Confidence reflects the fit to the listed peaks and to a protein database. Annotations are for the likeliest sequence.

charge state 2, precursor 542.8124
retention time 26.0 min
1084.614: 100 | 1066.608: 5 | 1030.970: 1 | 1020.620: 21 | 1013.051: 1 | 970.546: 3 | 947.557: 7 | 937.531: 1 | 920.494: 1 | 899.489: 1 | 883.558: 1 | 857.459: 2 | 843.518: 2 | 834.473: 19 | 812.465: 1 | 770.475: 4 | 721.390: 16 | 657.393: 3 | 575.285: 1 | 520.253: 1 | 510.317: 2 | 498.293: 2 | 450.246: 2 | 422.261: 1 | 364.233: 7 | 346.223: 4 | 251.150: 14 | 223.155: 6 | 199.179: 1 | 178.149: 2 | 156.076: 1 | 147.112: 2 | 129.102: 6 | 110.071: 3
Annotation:
- 1084.614: parent
- 834.473: y(7)
- 721.390: y(6)
- 251.150: b(2)
- 364.233: b(3)
- 947.557: y(8)
- 223.155: a(2)
- 129.102: y(1)-H2O
- 346.223: b(3)-H2O
- 770.475: y(7)-CH4SO
- 110.071: immonium H
- 657.393: y(6)-CH4SO
- 147.112: y(1)
- 920.494: b(8)-H2O
- 575.285: internal PTM[+15.9949]TK
- 883.558: y(8)-CH4SO
Leading candidate: HLIPTM[+15.9949]TKK - confident, 99%
Backbone bonds with an ion: 4 of 8
Taxon: Homo sapiens
Measured neutral mass: 1083.610 Da

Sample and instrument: Taxon: Homo sapiens. Conditions of this sample: strain: Jurkat; material: cells; health: T-cell acute lymphoblastic leukemia; treatment: lysis with sodium deoxycholate; dose: 0.25% (w/v); extract: HLA class I immunoprecipitation (W6/32); fraction: pooled even fractions. The peptides went into the measurement without being digested by a protease. Tandem mass spectra were obtained on Orbitrap Fusion Lumos.